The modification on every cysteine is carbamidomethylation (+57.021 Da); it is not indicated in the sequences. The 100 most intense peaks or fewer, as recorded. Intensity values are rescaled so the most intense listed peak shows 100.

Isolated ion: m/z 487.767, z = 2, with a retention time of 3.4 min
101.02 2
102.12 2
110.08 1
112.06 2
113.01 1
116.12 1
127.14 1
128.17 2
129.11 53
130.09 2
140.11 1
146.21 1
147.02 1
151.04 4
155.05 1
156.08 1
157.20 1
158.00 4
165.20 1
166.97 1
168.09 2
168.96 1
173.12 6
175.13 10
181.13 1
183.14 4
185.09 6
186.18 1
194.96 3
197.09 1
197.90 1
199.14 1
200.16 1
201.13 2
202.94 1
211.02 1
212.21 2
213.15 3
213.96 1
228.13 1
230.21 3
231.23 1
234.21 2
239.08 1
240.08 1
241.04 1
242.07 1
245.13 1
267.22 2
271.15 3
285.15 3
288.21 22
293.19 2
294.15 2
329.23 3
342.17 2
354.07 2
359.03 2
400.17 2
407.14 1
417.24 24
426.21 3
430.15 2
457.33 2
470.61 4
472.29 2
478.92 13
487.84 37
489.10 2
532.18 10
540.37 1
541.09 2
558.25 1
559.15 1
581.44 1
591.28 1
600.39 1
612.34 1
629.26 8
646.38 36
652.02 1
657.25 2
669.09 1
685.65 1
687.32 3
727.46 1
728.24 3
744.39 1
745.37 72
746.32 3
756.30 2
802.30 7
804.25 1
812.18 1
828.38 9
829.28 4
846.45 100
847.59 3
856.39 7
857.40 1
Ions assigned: a1 (101.02) | y1-NH3 (158.00) | y1 (175.13) | b2-H2O (212.21) | b2-NH3 (213.15) | b2 (230.21) | y2-NH3 (271.15) | y2 (288.21) | b3 (329.23) | y3 (417.24) | b4-NH3 (426.21) | p-H2O^2 (478.92) | y4 (532.18) | y5-NH3 (629.26) | y5 (646.38) | b6 (687.32) | y6 (745.37) | y6 13C (746.32) | y7-H2O (828.38) | y7-H2O 13C (829.28) | y7 (846.45) | y7 13C (847.59)
Interpretation: KTVNDELR
P(correct): 0.99
Modified residues: none
Explained intensity: 61%
Cleavages seen: 7 of 7
Measured neutral mass: 973.519 Da
Order taken from the database: none

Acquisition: Cleaved with trypsin. Measurements were performed with Orbitrap Fusion Lumos as the instrument. Low-resolution MS/MS; allow 0.5 m/z on fragment masses.